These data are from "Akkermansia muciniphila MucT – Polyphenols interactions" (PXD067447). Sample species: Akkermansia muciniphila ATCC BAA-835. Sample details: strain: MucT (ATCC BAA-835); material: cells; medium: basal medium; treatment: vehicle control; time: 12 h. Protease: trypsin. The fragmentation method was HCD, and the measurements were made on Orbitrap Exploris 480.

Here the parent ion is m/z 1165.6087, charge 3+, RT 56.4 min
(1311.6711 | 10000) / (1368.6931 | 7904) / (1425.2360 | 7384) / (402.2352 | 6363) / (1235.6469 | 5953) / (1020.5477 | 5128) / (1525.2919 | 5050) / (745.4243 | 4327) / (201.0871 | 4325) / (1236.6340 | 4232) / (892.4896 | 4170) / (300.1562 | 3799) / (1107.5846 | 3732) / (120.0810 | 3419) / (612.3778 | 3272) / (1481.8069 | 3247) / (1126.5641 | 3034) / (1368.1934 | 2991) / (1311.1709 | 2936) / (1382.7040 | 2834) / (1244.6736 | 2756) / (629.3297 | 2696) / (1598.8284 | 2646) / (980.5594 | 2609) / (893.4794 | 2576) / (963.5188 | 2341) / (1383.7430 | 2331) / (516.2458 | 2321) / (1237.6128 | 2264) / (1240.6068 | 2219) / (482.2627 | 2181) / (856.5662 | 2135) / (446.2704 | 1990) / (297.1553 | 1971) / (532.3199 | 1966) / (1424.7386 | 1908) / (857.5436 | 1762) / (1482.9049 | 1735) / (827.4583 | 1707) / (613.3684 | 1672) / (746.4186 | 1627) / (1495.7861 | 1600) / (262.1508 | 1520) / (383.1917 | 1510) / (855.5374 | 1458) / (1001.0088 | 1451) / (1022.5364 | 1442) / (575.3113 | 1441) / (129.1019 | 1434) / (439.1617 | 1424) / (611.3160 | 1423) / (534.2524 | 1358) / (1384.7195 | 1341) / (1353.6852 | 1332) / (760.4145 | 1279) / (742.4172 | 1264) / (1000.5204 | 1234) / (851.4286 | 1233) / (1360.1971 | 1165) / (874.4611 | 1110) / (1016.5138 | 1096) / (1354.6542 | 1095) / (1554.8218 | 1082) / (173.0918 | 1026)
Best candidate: EAVFSILNPLMDRADVLDLFAGSGAFGLEALSR (confidence 0.98)
PTMs: none | Formula: C157H248N40O48S | Error: +3.6 ppm | Intensity explained: 48% | Cleavages seen: 17 of 32 | Protein's organism: Akkermansia muciniphila | Residues the ladder does not order: E1-A2, F4-S5, P9-D18, A21-G22, G27-L28, A30-L31, S32-R33
Marked peaks: 120.0810 (Imm-F), 173.0918 (a2), 201.0871 (b2), 262.1508 (y2), 300.1562 (b3), 446.2704 (y4), 482.2627 (y9^2), 516.2458 (b5-H2O), 534.2524 (b5), 575.3113 (y5), 629.3297 (b6-H2O), 742.4172 (b7-H2O), 745.4243 (y7), 760.4145 (b7), 874.4611 (b8), 892.4896 (y8), 963.5188 (y9), 1000.5204 (b18^2), 1020.5477 (y10), 1107.5846 (y11), 1235.6469 (y13), 1311.1709 (y25^2), 1368.1934 (y26^2), 1368.6931 (y26^2 iso1), 1382.7040 (y14), 1424.7386 (y27^2), 1495.7861 (y15), 1525.2919 (b29^2)